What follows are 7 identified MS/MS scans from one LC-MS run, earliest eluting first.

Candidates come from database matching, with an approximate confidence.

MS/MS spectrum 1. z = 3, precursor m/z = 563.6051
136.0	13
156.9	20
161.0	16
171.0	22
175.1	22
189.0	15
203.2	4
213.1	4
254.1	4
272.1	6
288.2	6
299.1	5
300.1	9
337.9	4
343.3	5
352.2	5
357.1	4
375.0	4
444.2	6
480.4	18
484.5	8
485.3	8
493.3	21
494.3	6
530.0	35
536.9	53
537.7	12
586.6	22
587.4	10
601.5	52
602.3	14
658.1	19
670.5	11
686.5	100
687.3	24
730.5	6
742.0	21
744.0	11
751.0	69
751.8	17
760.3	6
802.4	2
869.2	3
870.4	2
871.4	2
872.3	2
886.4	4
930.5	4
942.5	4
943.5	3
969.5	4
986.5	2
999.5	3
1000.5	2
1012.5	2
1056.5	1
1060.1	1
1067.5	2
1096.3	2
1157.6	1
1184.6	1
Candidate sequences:
1. STEGLESPMAGPSNRR 99%
Precursor mass error: -0.8 ppm
Intensity explained: 57%
Bond coverage: 6 of 15
Organism: Mus musculus
Peak labels:
136.0	13	?
156.9	20	?
161.0	16	a(2)
171.0	22	b(2)-H2O
175.1	22	y(1)
189.0	15	b(2)
203.2	4	?
213.1	4	?
254.1	4	?
272.1	6	?
288.2	6	?
299.1	5	?
300.1	9	b(3)-H2O
337.9	4	?
343.3	5	?
352.2	5	?
357.1	4	b(4)-H2O
375.0	4	b(4)
444.2	6	?
480.4	18	?
484.5	8	y(9)-H2O^2 or y(9)-NH3^2
485.3	8	?
493.3	21	y(9)^2 or b(10)-H2O^2
494.3	6	?
530.0	35	?
536.9	53	y(10)^2
537.7	12	?
586.6	22	?
587.4	10	?
601.5	52	y(11)^2
602.3	14	?
658.1	19	y(12)^2
670.5	11	?
686.5	100	y(13)^2 or y(6)
687.3	24	?
730.5	6	?
742.0	21	y(14)-H2O^2
744.0	11	?
751.0	69	y(14)^2
751.8	17	?
760.3	6	?
802.4	2	?
869.2	3	?
870.4	2	?
871.4	2	y(8)-NH3
872.3	2	?
886.4	4	?
930.5	4	?
942.5	4	?
943.5	3	?
969.5	4	?
986.5	2	?
999.5	3	?
1000.5	2	?
1012.5	2	?
1056.5	1	?
1060.1	1	?
1067.5	2	?
1096.3	2	?
1157.6	1	b(12)
1184.6	1	?

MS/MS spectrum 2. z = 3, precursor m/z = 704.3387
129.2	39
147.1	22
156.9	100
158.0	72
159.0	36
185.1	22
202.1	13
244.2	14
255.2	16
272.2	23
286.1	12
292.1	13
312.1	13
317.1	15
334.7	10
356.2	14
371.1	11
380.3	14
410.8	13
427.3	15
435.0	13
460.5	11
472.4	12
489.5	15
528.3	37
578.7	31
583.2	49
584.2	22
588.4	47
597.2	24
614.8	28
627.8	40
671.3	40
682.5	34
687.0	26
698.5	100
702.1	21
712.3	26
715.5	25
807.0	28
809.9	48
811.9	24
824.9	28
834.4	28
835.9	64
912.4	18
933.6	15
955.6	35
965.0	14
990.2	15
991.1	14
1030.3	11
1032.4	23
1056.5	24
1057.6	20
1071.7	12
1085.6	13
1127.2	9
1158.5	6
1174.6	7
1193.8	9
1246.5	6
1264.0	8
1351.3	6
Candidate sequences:
1. SNDKDGDSVHTASDVPLTPR 90%
Precursor mass error: +0.7 ppm
Intensity explained: 34%
Bond coverage: 9 of 19
Organism: Mus musculus
Peak labels:
129.2	39	?
147.1	22	?
156.9	100	?
158.0	72	?
159.0	36	?
185.1	22	b(2)-NH3
202.1	13	b(2)
244.2	14	?
255.2	16	y(2)-NH3
272.2	23	y(2)
286.1	12	?
292.1	13	?
312.1	13	?
317.1	15	b(3)
334.7	10	?
356.2	14	y(3)-NH3
371.1	11	?
380.3	14	?
410.8	13	?
427.3	15	b(4)-H2O
435.0	13	?
460.5	11	?
472.4	12	?
489.5	15	?
528.3	37	b(10)^2
578.7	31	b(11)^2
583.2	49	y(5)
584.2	22	y(5) isotope
588.4	47	?
597.2	24	y(11)^2
614.8	28	?
627.8	40	?
671.3	40	?
682.5	34	y(6)
687.0	26	?
698.5	100	p-H2O^3
702.1	21	?
712.3	26	?
715.5	25	b(14)^2
807.0	28	?
809.9	48	?
811.9	24	?
824.9	28	?
834.4	28	y(16)^2
835.9	64	?
912.4	18	?
933.6	15	?
955.6	35	y(9) or y(18)^2
965.0	14	?
990.2	15	?
991.1	14	?
1030.3	11	?
1032.4	23	?
1056.5	24	y(10)
1057.6	20	?
1071.7	12	?
1085.6	13	?
1127.2	9	?
1158.5	6	?
1174.6	7	?
1193.8	9	y(11)
1246.5	6	?
1264.0	8	?
1351.3	6	?

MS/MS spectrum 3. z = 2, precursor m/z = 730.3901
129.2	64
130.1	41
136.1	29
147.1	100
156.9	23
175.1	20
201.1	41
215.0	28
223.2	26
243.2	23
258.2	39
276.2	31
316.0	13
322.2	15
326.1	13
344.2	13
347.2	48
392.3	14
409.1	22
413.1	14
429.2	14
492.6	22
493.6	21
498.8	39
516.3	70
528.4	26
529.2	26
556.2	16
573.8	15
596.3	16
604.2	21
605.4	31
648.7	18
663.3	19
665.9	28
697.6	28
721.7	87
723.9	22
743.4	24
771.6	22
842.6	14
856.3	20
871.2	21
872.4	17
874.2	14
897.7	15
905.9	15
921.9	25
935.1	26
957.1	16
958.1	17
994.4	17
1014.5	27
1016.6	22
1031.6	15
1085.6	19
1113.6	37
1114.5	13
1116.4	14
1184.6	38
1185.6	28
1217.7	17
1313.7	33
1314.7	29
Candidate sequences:
1. ELADNRLTTVAEK 99%
Precursor mass error: -1.5 ppm
Intensity explained: 46%
Bond coverage: 8 of 12
Peak labels:
129.2	64	y(1)-H2O
130.1	41	?
136.1	29	?
147.1	100	y(1)
156.9	23	?
175.1	20	?
201.1	41	?
215.0	28	?
223.2	26	?
243.2	23	b(2)
258.2	39	y(2)-H2O
276.2	31	y(2)
316.0	13	?
322.2	15	?
326.1	13	?
344.2	13	?
347.2	48	y(3)
392.3	14	?
409.1	22	?
413.1	14	?
429.2	14	b(4)
492.6	22	?
493.6	21	?
498.8	39	?
516.3	70	y(9)^2
528.4	26	?
529.2	26	?
556.2	16	?
573.8	15	y(10)^2
596.3	16	?
604.2	21	?
605.4	31	?
648.7	18	?
663.3	19	?
665.9	28	y(12)^2
697.6	28	?
721.7	87	p-H2O^2
723.9	22	?
743.4	24	?
771.6	22	?
842.6	14	?
856.3	20	?
871.2	21	?
872.4	17	?
874.2	14	?
897.7	15	?
905.9	15	?
921.9	25	?
935.1	26	?
957.1	16	?
958.1	17	?
994.4	17	?
1014.5	27	b(9)
1016.6	22	?
1031.6	15	y(9)
1085.6	19	a(10)
1113.6	37	b(10)
1114.5	13	b(10) isotope
1116.4	14	?
1184.6	38	b(11)
1185.6	28	b(11) isotope
1217.7	17	y(11)
1313.7	33	b(12)
1314.7	29	b(12) isotope

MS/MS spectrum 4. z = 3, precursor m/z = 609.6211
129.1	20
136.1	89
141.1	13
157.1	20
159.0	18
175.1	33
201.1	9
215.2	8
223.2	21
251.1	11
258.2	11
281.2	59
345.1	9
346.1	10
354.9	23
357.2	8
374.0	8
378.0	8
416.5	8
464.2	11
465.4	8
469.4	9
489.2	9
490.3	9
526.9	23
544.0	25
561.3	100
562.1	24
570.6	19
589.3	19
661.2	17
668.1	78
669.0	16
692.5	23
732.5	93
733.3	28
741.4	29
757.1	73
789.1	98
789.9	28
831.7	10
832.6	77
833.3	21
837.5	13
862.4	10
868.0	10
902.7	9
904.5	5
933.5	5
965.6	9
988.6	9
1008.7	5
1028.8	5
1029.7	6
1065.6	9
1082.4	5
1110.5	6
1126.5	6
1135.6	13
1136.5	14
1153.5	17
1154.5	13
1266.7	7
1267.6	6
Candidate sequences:
1. YSLEGGRSDSTIPSSDR 99%
Precursor mass error: -1.5 ppm
Intensity explained: 60%
Bond coverage: 11 of 16
Organism: Mus musculus
Peak labels:
129.1	20	?
136.1	89	imm Y
141.1	13	?
157.1	20	y(1)-H2O
159.0	18	?
175.1	33	y(1)
201.1	9	?
215.2	8	?
223.2	21	a(2)
251.1	11	b(2)
258.2	11	?
281.2	59	y(5)^2
345.1	9	?
346.1	10	b(3)-H2O
354.9	23	?
357.2	8	?
374.0	8	?
378.0	8	?
416.5	8	?
464.2	11	y(4)
465.4	8	?
469.4	9	?
489.2	9	y(9)^2
490.3	9	?
526.9	23	b(10)^2
544.0	25	?
561.3	100	y(5)
562.1	24	y(5) isotope
570.6	19	?
589.3	19	b(6)-H2O
661.2	17	?
668.1	78	y(13)^2
669.0	16	?
692.5	23	?
732.5	93	y(14)^2
733.3	28	?
741.4	29	?
757.1	73	?
789.1	98	y(15)^2
789.9	28	?
831.7	10	?
832.6	77	y(16)^2
833.3	21	?
837.5	13	?
862.4	10	y(8)
868.0	10	?
902.7	9	?
904.5	5	?
933.5	5	?
965.6	9	b(9)
988.6	9	?
1008.7	5	?
1028.8	5	?
1029.7	6	?
1065.6	9	?
1082.4	5	?
1110.5	6	?
1126.5	6	?
1135.6	13	b(11)-H2O
1136.5	14	?
1153.5	17	b(11)
1154.5	13	b(11) isotope
1266.7	7	b(12)
1267.6	6	b(12) isotope

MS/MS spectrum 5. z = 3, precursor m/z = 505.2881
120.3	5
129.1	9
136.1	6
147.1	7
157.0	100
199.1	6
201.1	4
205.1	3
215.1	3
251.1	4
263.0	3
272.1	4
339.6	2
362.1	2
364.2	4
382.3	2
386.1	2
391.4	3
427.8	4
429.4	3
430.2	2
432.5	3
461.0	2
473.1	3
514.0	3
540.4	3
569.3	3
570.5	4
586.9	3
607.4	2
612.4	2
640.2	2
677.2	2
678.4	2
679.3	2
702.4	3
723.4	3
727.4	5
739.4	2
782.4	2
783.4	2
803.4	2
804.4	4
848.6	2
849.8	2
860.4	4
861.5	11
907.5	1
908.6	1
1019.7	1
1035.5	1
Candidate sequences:
1. DLLHQAIGPHLTAK 90%
Precursor mass error: +0.8 ppm
Intensity explained: 14%
Bond coverage: 9 of 13
Organism: Mus musculus
Peak labels:
120.3	5	?
129.1	9	y(1)-H2O
136.1	6	?
147.1	7	y(1)
157.0	100	?
199.1	6	?
201.1	4	?
205.1	3	?
215.1	3	?
251.1	4	?
263.0	3	?
272.1	4	?
339.6	2	b(6)^2
362.1	2	y(7)^2
364.2	4	?
382.3	2	?
386.1	2	?
391.4	3	?
427.8	4	?
429.4	3	?
430.2	2	?
432.5	3	y(4)
461.0	2	?
473.1	3	?
514.0	3	?
540.4	3	?
569.3	3	y(5)
570.5	4	?
586.9	3	y(11)^2
607.4	2	?
612.4	2	?
640.2	2	?
677.2	2	?
678.4	2	?
679.3	2	?
702.4	3	?
723.4	3	y(7)
727.4	5	?
739.4	2	?
782.4	2	?
783.4	2	?
803.4	2	?
804.4	4	?
848.6	2	b(8)
849.8	2	?
860.4	4	?
861.5	11	?
907.5	1	y(9)
908.6	1	?
1019.7	1	?
1035.5	1	y(10)

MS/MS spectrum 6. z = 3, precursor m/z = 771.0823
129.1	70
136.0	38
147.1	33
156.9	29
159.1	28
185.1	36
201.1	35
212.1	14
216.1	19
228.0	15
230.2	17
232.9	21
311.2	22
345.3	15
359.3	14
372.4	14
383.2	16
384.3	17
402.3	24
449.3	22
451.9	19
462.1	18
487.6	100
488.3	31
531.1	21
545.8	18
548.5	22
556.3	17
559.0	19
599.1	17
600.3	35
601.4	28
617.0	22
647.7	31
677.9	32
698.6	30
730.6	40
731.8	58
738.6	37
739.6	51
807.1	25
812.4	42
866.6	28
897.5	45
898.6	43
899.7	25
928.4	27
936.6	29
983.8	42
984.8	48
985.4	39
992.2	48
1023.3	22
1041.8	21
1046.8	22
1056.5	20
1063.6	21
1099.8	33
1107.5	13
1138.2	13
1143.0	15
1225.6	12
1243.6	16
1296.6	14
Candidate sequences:
1. ISQQQEQLLMKSPTVPTPGTK 99%
Precursor mass error: -0.1 ppm
Intensity explained: 28%
Bond coverage: 10 of 20
Organism: Mus musculus
Peak labels:
129.1	70	y(1)-H2O
136.0	38	?
147.1	33	y(1)
156.9	29	?
159.1	28	?
185.1	36	?
201.1	35	b(2)
212.1	14	?
216.1	19	?
228.0	15	?
230.2	17	y(2)-H2O
232.9	21	?
311.2	22	b(3)-H2O
345.3	15	?
359.3	14	?
372.4	14	?
383.2	16	?
384.3	17	y(4)-H2O
402.3	24	y(4)
449.3	22	y(9)^2
451.9	19	?
462.1	18	?
487.6	100	?
488.3	31	?
531.1	21	?
545.8	18	?
548.5	22	?
556.3	17	?
559.0	19	?
599.1	17	?
600.3	35	y(6)
601.4	28	?
617.0	22	?
647.7	31	?
677.9	32	?
698.6	30	?
730.6	40	?
731.8	58	?
738.6	37	?
739.6	51	?
807.1	25	b(14)^2
812.4	42	?
866.6	28	?
897.5	45	y(9)
898.6	43	?
899.7	25	?
928.4	27	y(17)^2
936.6	29	?
983.8	42	?
984.8	48	?
985.4	39	?
992.2	48	y(18)^2
1023.3	22	?
1041.8	21	?
1046.8	22	?
1056.5	20	y(19)^2
1063.6	21	?
1099.8	33	y(20)^2
1107.5	13	?
1138.2	13	?
1143.0	15	?
1225.6	12	y(12)-H2O
1243.6	16	y(12)
1296.6	14	?

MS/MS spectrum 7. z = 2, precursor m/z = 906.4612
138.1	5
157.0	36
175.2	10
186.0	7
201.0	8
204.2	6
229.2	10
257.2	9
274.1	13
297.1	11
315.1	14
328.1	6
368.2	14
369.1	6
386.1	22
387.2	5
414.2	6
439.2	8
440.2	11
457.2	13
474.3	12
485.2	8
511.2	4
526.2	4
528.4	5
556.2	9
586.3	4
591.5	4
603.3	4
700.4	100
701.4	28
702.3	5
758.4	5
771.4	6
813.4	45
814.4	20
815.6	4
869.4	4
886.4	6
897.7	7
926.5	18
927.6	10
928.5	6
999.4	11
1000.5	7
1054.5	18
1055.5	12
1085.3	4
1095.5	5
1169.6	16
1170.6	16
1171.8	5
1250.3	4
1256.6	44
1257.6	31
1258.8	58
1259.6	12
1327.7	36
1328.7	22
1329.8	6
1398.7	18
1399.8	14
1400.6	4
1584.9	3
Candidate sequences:
1. VEGGAAASDQILPEAEVR 99%
Precursor mass error: +1.0 ppm
Intensity explained: 74%
Bond coverage: 13 of 17
Organism: Mus musculus
Peak labels:
138.1	5	?
157.0	36	y(1)-H2O
175.2	10	y(1)
186.0	7	?
201.0	8	a(2)
204.2	6	?
229.2	10	b(2)
257.2	9	y(2)-NH3
274.1	13	y(2)
297.1	11	?
315.1	14	a(4)
328.1	6	?
368.2	14	?
369.1	6	?
386.1	22	a(5) or y(3)-NH3
387.2	5	?
414.2	6	b(5)
439.2	8	?
440.2	11	?
457.2	13	a(6) or y(4)-NH3
474.3	12	y(4)
485.2	8	b(6)
511.2	4	?
526.2	4	?
528.4	5	?
556.2	9	b(7)
586.3	4	y(5)-NH3
591.5	4	?
603.3	4	y(5)
700.4	100	y(6)
701.4	28	y(6) isotope
702.3	5	?
758.4	5	b(9)
771.4	6	?
813.4	45	y(7)
814.4	20	y(7) isotope
815.6	4	?
869.4	4	b(10)-NH3
886.4	6	b(10)
897.7	7	p-H2O^2
926.5	18	y(8)
927.6	10	y(8) isotope
928.5	6	?
999.4	11	b(11)
1000.5	7	b(11) isotope
1054.5	18	y(9)
1055.5	12	y(9) isotope
1085.3	4	?
1095.5	5	b(12)-NH3
1169.6	16	y(10)
1170.6	16	?
1171.8	5	?
1250.3	4	?
1256.6	44	y(11)
1257.6	31	y(11) isotope
1258.8	58	?
1259.6	12	?
1327.7	36	y(12)
1328.7	22	y(12) isotope
1329.8	6	?
1398.7	18	y(13)
1399.8	14	y(13) isotope
1400.6	4	?
1584.9	3	?

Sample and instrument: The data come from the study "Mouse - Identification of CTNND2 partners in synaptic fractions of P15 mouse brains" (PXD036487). The material is from Mus musculus. The sample: strain: Swiss; material: brain synaptic membrane fraction; time: postnatal day 15. Proteins were cut into peptides with trypsin. Instrument = Orbitrap Fusion; fragmentation = HCD. The fragment scans are low resolution (about ±0.5 m/z).